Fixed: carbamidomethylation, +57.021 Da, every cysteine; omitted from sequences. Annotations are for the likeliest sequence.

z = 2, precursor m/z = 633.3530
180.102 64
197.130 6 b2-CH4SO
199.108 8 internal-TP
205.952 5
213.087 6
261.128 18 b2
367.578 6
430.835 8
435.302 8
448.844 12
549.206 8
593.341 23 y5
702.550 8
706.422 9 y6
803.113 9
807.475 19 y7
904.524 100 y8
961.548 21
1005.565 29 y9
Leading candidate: LM[Oxidation]TPTLSFLAR [very strong]
Modified residues: oxidation on M2; Error: +5.1 ppm; Matched intensity: 58%; Backbone bonds with an ion: 5 of 10; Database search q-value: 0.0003; Taxon: Homo sapiens

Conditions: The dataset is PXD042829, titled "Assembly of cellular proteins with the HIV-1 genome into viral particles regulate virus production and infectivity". The sample derives from Homo sapiens. Conditions of this sample: strain: Jurkat Flp-In T-REx; material: GFP-trap immunoprecipitate from cell lysate. Cleaved with trypsin. Note that the instrument was Q Exactive. Note that fragments of known charge are reported as if singly charged.